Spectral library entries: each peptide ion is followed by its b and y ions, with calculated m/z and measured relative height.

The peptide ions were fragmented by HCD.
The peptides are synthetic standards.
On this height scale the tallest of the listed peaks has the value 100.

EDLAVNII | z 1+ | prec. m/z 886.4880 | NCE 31
245.077; 45% [b2]
245.186; 11% [y2]
358.161; 100% [b3]
429.198; 98% [b4]
528.266; 36% [b5]
642.309; 23% [b6]
755.393; 24% [b7]

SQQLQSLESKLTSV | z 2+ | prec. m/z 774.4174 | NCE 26
118.086; 3% [y1]
205.118; 63% [y2]
216.098; 74% [b2]
306.166; 33% [y3]
344.156; 100% [b3]
419.250; 9% [y4]
457.241; 65% [b4]
547.345; 18% [y5]
565.296; 6% [b10(2+)]
585.299; 39% [b5]
621.838; 18% [b11(2+)]
634.377; 42% [y6]
666.872; 19% [y12(2+)]
672.362; 62% [b12(2+)]
715.878; 17% [b13(2+)]
763.420; 51% [y7]
785.415; 10% [b7]
876.504; 20% [y8]
914.458; 18% [b8]
963.536; 82% [y9]
1001.490; 8% [b9]
1091.594; 53% [y10]
1129.585; 12% [b10]
1204.678; 42% [y11]
1242.669; 42% [b11]
1332.737; 20% [y12]
1343.717; 28% [b12]

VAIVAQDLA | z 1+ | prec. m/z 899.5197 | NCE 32
171.113; 28% [b2]
203.139; 3% [y2]
284.197; 100% [b3]
318.166; 3% [y3]
383.265; 26% [b4]
446.225; 5% [y4]
454.302; 14% [b5]
517.262; 2% [y5]
582.361; 4% [b6]
697.388; 12% [b7]

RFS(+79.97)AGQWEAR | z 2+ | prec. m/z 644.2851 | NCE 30
175.119; 29% [y1]
246.156; 100% [y2]
304.177; 31% [b2]
375.199; 5% [y3]
471.175; 3% [b3]
561.278; 10% [y4]
689.337; 3% [y5]
727.292; 13% [b6]
746.358; 24% [y6]
817.395; 54% [y7]
913.372; 10% [b7]
984.393; 13% [y8]
1042.414; 27% [b8]
1113.451; 5% [b9]